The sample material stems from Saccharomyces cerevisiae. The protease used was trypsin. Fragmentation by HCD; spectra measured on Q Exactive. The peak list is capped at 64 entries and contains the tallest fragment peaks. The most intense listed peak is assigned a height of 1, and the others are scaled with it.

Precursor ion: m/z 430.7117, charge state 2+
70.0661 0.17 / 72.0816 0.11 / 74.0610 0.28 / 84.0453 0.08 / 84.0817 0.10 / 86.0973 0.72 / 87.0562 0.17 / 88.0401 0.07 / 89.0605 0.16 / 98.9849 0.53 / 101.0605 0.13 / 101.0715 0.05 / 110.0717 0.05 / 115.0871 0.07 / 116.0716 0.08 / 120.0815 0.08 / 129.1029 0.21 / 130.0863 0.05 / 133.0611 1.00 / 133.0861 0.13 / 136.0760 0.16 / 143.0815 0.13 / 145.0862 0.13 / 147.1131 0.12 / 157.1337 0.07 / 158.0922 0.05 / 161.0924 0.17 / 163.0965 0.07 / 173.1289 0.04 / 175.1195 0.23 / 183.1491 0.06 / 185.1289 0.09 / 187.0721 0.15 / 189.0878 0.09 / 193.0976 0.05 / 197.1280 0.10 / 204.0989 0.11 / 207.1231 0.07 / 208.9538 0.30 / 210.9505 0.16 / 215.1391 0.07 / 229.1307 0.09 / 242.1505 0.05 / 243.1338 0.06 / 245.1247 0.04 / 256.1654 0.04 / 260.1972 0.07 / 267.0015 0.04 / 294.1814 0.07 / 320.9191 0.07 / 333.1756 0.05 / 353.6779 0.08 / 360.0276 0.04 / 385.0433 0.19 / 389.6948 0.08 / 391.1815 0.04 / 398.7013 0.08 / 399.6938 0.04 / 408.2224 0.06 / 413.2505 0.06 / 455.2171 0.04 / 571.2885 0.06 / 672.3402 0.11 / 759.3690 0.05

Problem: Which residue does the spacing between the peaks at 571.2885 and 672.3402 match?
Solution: For a gap of 101.0517, the match is threonine (T), with residue mass 101.0477.

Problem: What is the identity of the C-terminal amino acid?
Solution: Lysine, i.e. K.

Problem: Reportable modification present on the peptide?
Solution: No, there is none to report.

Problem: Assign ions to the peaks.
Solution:
147.1131	y1 +K
294.1814	y2 +F
408.2224	y3 +N
571.2885	y4 +Y
672.3402	y5 +T
759.3690	y6 +S
189.0878	b2 +TS
129.1029	y1-H2O
130.0863	y1-NH3
74.0610	a1
161.0924	a2
84.0817	imm K-NH3
87.0562	imm N
120.0815	imm F
136.0760	imm Y

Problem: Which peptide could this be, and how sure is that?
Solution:
- TSTYNFK 0.99

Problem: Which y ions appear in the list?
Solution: y1, y2, y3, y4, y5 and y6.

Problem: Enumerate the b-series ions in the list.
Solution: b2.